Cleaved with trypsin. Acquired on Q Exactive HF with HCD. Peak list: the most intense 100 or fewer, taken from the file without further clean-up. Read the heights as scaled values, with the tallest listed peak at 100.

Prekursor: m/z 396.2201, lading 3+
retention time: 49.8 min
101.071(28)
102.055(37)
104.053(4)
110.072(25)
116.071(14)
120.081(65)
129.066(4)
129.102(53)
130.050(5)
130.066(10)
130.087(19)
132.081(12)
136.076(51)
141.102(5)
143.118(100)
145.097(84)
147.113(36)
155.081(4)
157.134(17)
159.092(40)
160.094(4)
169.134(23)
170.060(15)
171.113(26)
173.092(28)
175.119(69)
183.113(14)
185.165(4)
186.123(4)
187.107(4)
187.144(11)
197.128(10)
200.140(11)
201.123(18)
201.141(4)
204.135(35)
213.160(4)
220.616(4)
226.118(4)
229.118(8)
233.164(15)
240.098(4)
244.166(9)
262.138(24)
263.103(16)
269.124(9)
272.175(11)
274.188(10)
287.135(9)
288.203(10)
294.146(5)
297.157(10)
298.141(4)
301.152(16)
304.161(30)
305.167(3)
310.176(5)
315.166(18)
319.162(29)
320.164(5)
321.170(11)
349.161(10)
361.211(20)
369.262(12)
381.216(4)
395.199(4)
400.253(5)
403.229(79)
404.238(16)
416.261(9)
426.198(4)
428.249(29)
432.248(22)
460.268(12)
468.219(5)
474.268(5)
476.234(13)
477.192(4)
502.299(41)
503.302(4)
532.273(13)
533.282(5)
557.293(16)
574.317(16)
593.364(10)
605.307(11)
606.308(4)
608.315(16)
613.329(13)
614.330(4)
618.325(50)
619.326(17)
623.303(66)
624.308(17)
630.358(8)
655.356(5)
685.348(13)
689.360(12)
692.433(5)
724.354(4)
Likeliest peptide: KADIEQVVER
Conf.: very strong, 99%
Modifications: none; Formula: C50H87N15O18; Error: +2.6 ppm; Cleavages seen: 8 of 9; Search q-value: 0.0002; Observed mass: 1185.638 Da
Fragment assignments: 101.071 = imm. Q | 102.055 = imm. E | 175.119 = y(1) | 183.113 = b(2)-NH3 | 200.140 = b(2) | 287.135 = y(2)-NH3 | 297.157 = b(3)-H2O | 298.141 = b(3)-NH3 | 304.161 = y(2) | 305.167 = y(2)+i | 315.166 = b(3) | 400.253 = a(4) | 403.229 = y(3) | 428.249 = b(4) | 502.299 = y(4) | 503.302 = y(4)+i | 557.293 = b(5) | 613.329 = y(5)-NH3 | 614.330 = y(5)-NH3+i | 630.358 = y(5) | 685.348 = b(6)